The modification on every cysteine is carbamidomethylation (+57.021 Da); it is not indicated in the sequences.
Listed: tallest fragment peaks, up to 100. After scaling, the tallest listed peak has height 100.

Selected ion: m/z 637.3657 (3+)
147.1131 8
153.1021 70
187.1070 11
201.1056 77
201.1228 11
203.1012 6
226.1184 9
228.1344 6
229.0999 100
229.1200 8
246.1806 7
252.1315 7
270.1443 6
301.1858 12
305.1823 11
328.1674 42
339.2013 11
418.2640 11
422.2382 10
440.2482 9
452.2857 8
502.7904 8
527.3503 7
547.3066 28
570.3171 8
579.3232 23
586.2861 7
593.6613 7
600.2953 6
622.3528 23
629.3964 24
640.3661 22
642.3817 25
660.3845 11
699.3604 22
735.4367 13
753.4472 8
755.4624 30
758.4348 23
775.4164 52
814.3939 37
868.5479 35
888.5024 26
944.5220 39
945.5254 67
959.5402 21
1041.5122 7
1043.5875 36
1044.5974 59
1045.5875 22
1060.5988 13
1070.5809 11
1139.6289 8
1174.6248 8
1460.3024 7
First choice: LPQLTSIPTALDLELTGK
Conf.: 0.99
PTMs: none; Molecular formula: C86H148N20O28; Explained intensity: 31%; Cleavages seen: 13 of 17; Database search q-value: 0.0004; Source protein: Trifunctional enzyme subunit alpha, mitochondrial (NEZAVI_LOCUS6048, A0A9P0H5L4); Position in protein: 186-203; Protein's organism: Nezara viridula; Observed mass: 1909.075 Da
Peak assignments: y1 147.1131; y3 305.1823; y4 418.2640; y5 547.3066; y6 660.3845; y7 775.4164; y8 888.5024; y9 959.5402; y10 1060.5988; y11++ 579.3232; b3 339.2013; b4 452.2857; b6 640.3661; b7 753.4472; y2-NH3 187.1070; y4-NH3++ 201.1228; y6-H2O 642.3817; y11-H2O 1139.6289; y11-H2O++ 570.3171; b6-H2O 622.3528; b7-H2O 735.4367; PTA-H2O internal 252.1315; PTA internal 270.1443; PQLT internal 440.2482
Probably mixed in: DVKNEIDVQLLDLLGPK (3+), giving y3 301.1858; y5 527.3503; b5 586.2861; y7 755.4624; b7 814.3939; y8 868.5479; b9 1041.5122

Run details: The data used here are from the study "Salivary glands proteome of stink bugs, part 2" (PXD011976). Source species: Nezara viridula. Conditions of this sample: material: salivary glands; sex and stage: mature female; extract: soluble protein extract, trypsin digest. Peptides were generated by digestion with trypsin. Data were collected on Q Exactive Plus.